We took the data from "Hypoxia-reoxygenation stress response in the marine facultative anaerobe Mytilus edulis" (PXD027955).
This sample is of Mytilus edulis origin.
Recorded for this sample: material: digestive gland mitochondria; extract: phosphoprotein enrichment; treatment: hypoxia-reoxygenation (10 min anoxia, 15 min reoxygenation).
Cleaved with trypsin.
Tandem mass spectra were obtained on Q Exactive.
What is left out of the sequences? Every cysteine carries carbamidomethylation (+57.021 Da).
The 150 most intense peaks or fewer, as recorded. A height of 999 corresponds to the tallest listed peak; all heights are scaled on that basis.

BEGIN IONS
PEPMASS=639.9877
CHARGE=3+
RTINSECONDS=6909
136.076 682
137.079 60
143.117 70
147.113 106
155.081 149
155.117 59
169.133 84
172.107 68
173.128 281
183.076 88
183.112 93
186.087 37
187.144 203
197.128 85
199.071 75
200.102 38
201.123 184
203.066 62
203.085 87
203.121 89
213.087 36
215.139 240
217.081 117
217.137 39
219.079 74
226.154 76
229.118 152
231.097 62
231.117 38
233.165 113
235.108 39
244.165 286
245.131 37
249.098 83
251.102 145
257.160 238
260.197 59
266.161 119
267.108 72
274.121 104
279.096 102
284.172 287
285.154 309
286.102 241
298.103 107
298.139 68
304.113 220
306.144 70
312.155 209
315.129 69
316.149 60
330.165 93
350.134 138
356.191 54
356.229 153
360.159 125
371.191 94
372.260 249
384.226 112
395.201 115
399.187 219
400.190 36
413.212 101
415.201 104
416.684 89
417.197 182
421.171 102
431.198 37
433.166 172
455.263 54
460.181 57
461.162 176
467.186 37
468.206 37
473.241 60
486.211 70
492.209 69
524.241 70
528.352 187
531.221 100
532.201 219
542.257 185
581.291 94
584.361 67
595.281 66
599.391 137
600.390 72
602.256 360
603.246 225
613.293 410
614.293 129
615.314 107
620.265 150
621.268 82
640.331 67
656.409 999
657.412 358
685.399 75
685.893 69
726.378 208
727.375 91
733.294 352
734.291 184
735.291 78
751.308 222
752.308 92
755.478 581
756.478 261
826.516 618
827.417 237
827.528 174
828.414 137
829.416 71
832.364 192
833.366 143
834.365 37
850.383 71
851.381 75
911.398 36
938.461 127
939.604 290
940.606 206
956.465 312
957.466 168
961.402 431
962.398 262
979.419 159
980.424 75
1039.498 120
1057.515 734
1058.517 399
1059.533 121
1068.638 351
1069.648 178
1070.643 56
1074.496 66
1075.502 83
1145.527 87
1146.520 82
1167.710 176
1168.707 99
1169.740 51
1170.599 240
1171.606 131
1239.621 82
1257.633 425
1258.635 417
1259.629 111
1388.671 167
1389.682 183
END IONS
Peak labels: y1+ (147.113), y2+ (284.172), y3+ (413.212), y4+ (542.257), y5+ (613.293), y6+ (726.378), y7+ (827.417), y8+ (956.465), y9+ (1057.515), y10+ (1170.599), y11+ (1257.633), y12+ (1388.671), b2+ (201.123), b3+ (316.149), b4+ (417.197), y2-H2O+ (266.161), y3-H2O+ (395.201), y4-H2O+ (524.241), y5-H2O+ (595.281), y8-H2O+ (938.461), y9-H2O+ (1039.498), y11-H2O+ (1239.621), b2-H2O+ (183.112), b3-H2O+ (298.139), b4-H2O+ (399.187), a2+ (173.128), internal-SDT-H2O (286.102), internal-SDT (304.113), internal-DTL-H2O (312.155), internal-DTL (330.165), internal-AEEH (467.186), b4-H2O+ isotope (400.190), y5+ isotope (614.293), y6+ isotope (727.375), y7+ isotope (828.414), y7+ 2nd isotope (829.416), y8+ isotope (957.466), y9+ isotope (1058.517), y10+ isotope (1171.606), y11+ isotope (1258.635), y11+ 2nd isotope (1259.629), y12+ isotope (1389.682)
Peptide call: LSDTLMSITETLAEEHK (prob. 99%)
Theoretical neutral mass: 1916.9401 Da | Error: +0.6 ppm | Cleavages seen: 15 of 16 | Measured neutral mass: 1916.941 Da